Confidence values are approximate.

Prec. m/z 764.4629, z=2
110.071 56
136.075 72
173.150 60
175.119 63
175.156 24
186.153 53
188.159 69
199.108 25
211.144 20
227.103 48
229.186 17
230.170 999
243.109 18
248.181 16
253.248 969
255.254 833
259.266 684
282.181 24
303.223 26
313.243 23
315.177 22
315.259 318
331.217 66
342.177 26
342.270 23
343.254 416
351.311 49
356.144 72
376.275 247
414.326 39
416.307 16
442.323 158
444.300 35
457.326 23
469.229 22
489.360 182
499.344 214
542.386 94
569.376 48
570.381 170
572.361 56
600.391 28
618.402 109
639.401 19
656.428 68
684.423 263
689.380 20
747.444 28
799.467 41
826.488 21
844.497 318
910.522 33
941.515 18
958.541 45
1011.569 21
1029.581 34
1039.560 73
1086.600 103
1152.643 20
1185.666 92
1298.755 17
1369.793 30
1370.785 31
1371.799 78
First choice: [TMT6plex]-IVGANPEELK[TMT6plex]
Conf.: very strong, 99%
PTMs: a TMT 6/10/11-plex tag on the N-terminus and a TMT 6/10/11-plex tag on K10 | Formula: C63[13C]8H120N14[15N]2O20 | From protein: Thioredoxin-like protein cxxs1 (KIW84_015597, A0A9D5H0M8) | Protein positions: 102-111 | Organism: Pisum sativum | Precursor neutral mass: 1526.911 Da | Stretches of unproven order: none
Labelled peaks:
110.071 56 ?
136.075 72 ?
173.150 60 ?
175.119 63 ?
175.156 24 ?
186.153 53 ?
188.159 69 ?
199.108 25 ?
211.144 20 ?
227.103 48 ?
229.186 17 ?
230.170 999 intact tag
243.109 18 internal GAN
248.181 16 ?
253.248 969 ?
255.254 833 ?
259.266 684 ?
282.181 24 ?
303.223 26 ?
313.243 23 ?
315.177 22 ?
315.259 318 a1
331.217 66 ?
342.177 26 internal VGAN
342.270 23 ?
343.254 416 b1
351.311 49 ?
356.144 72 internal PEE
376.275 247 y1
414.326 39 a2
416.307 16 ?
442.323 158 b2
444.300 35 ?
457.326 23 ?
469.229 22 internal PEEL
489.360 182 y2
499.344 214 b3
542.386 94 a4
569.376 48 ?
570.381 170 b4
572.361 56 ?
600.391 28 y3-18
618.402 109 y3
639.401 19 ?
656.428 68 a5
684.423 263 b5
689.380 20 ?
747.444 28 y4
799.467 41 ?
826.488 21 y5-18
844.497 318 y5
910.522 33 b7
941.515 18 y6-17
958.541 45 y6
1011.569 21 y7-18
1029.581 34 y7
1039.560 73 b8
1086.600 103 y8
1152.643 20 b9
1185.666 92 y9
1298.755 17 ?
1369.793 30 ?
1370.785 31 ?
1371.799 78 ?

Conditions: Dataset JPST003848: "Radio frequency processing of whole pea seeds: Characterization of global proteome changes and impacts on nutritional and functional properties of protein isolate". Sample organism: Lathyrus oleraceus subsp. oleraceus. Sample conditions: material: seed protein isolate. The sample was digested using trypsin. Spectra were acquired on Q Exactive.